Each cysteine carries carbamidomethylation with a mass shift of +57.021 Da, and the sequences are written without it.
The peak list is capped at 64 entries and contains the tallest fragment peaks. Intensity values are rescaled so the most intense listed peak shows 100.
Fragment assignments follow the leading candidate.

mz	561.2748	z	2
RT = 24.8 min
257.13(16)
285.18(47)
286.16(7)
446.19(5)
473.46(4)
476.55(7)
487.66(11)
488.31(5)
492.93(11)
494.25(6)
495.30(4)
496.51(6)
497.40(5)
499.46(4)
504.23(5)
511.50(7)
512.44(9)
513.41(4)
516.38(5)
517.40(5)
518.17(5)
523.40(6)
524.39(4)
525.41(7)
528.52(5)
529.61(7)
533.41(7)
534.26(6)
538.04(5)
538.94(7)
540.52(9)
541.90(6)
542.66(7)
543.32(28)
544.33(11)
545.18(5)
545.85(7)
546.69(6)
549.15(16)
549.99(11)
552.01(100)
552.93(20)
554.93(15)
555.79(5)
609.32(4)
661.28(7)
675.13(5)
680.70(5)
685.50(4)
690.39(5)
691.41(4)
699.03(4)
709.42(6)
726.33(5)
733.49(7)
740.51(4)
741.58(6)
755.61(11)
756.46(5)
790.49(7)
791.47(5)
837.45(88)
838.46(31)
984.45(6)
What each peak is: 512.44: y4 | 837.45: y7 +PEV | 984.45: y8 +F | 492.93: y8++ | 709.42: b6 | 285.18: y2 or b2 | 552.01: parent-H2O++ | 838.46: y7 M+1
Proposed peptide: HFPEVVQHE, 99%
Modifications: none
Chemical formula: C51H72N14O15
Monoisotopic mass: 1120.5302 Da
Precursor mass error: +4.4 ppm
Share of listed intensity explained: 43%
Neutral mass: 1120.535 Da
Residues whose order the peaks leave open: P3-V5, Q7-E9

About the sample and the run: Recorded for this sample: run type: standard; material: synthetic tryptic peptide pool. Note that the data were acquired on Orbitrap Fusion ETD with CID fragmentation. MS2 resolution: low (0.5 m/z tolerance). The peptides are synthetic standards.